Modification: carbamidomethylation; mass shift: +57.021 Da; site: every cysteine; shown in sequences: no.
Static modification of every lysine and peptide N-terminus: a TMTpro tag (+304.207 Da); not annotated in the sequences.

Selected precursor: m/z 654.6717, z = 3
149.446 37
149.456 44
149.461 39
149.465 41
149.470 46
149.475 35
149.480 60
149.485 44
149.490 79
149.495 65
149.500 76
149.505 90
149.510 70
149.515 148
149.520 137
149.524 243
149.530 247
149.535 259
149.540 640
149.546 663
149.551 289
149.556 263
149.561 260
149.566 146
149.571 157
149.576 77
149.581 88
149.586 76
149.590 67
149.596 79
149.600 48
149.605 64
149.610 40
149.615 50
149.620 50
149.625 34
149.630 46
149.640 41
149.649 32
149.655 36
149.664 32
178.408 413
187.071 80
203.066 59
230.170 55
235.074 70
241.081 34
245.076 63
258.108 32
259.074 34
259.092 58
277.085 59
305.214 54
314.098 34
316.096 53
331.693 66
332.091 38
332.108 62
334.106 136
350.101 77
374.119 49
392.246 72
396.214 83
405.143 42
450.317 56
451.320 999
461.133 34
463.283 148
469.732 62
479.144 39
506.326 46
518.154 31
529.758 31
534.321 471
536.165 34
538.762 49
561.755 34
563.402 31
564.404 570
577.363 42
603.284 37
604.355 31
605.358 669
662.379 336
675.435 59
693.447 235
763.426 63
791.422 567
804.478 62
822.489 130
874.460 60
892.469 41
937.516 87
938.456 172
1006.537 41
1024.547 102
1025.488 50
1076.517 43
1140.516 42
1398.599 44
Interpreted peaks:
451.320 → y1 +K
564.404 → y2 +I
693.447 → y3 +E
822.489 → y4 +E
937.516 → y5 +D
1024.547 → y6 +S
392.246 → b1 +S
463.283 → b2 +A
534.321 → b3 +A
605.358 → b4 +A
662.379 → b5 +G
791.422 → b6 +E
938.456 → b7 +M[Oxidation]
1025.488 → b8 +S
1140.516 → b9 +D
1398.599 → b11 +EE
675.435 → y3-H2O
804.478 → y4-H2O
1006.537 → y6-H2O
874.460 → b7-CH4SO
1076.517 → b9-CH4SO
506.326 → a3
577.363 → a4
763.426 → a6
258.108 → int AGE
314.098 → int SDE-H2O
316.096 → int GEM[Oxidation]-H2O
332.091 → int M[Oxidation]SD-H2O
332.108 → int SDE
334.106 → int GEM[Oxidation]
350.101 → int M[Oxidation]SD
374.119 → int DEE
405.143 → int AGEM[Oxidation]
479.144 → int EM[Oxidation]SD
305.214 → whole tag
Peptide: SAAAGEM[Oxidation]SDEEIK
Assignment confidence: firm, 99%
Chemical formula: C69[13C]14H138N16[15N]4O31S
Calculated monoisotopic mass: 1960.9909 Da
Backbone bonds with an ion: 12 of 12
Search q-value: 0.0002
Species: Homo sapiens
Order not fixed by the main ion series: none

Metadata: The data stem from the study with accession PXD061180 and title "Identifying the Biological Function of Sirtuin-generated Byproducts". Taxon: Homo sapiens. Recorded for this sample: strain: HCT116; material: cell lysate; extract: soluble fraction after 48-58 °C heat gradient; multiplexed treatments: water control, O-acetyl-ADP-ribose, ADP-ribose, nicotinamide, NAD, AMP (1 mM each). Peptides were produced with trypsin as the protease. Fragment spectra were generated by HCD and measured on Orbitrap Fusion Lumos.